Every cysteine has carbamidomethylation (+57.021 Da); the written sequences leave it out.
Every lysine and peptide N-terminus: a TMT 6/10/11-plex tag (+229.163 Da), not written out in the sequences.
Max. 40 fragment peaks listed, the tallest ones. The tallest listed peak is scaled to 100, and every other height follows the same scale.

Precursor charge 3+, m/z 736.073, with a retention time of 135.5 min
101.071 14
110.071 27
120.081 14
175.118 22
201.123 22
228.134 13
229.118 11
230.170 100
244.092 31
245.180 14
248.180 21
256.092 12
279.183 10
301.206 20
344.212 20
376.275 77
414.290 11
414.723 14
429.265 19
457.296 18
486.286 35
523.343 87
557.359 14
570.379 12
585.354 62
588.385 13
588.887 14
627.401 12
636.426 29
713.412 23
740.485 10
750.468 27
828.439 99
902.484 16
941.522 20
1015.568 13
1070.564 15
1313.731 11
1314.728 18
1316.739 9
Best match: AQGVQDLEGTDLNLFK
Est. probability: 99%
Modifications: only the fixed ones | Elemental formula: C92[13C]8H162N22[15N]2O31 | Intensity explained: 71% | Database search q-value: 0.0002 | Observed mass: 2205.197 Da
Ion assignments:
101.071 14 Q immonium
110.071 27 unassigned
120.081 14 F immonium
175.118 22 unassigned
201.123 22 internal DL-28
228.134 13 internal VQ
229.118 11 internal DL
230.170 100 intact tag
244.092 31 internal QD
245.180 14 unassigned
248.180 21 unassigned
256.092 12 unassigned
279.183 10 unassigned
301.206 20 b1
344.212 20 unassigned
376.275 77 y1
414.290 11 unassigned
414.723 14 unassigned
429.265 19 b2
457.296 18 unassigned
486.286 35 b3
523.343 87 y2
557.359 14 a4
570.379 12 unassigned
585.354 62 b4
588.385 13 unassigned
588.887 14 unassigned
627.401 12 unassigned
636.426 29 y3
713.412 23 b5
740.485 10 unassigned
750.468 27 y4
828.439 99 b6
902.484 16 unassigned
941.522 20 b7
1015.568 13 unassigned
1070.564 15 b8
1313.731 11 unassigned
1314.728 18 unassigned
1316.739 9 unassigned
Probable second peptide in the scan: NLLGLGQQMLR [z=2] - y1 175.118, b2 457.296, b3 570.379, b4 627.401, b5 740.485, y8 902.484, y9 1015.568

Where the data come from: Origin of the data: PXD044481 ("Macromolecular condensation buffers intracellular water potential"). Organism: Mus musculus. Sample conditions: material: primary lung fibroblasts; tmt channels: control, hypoosmotic, hyperosmotic, low temperature, high temperature (duplicates) mixed in one run. The digesting enzyme was trypsin. Which instrument and fragmentation? Q Exactive and HCD.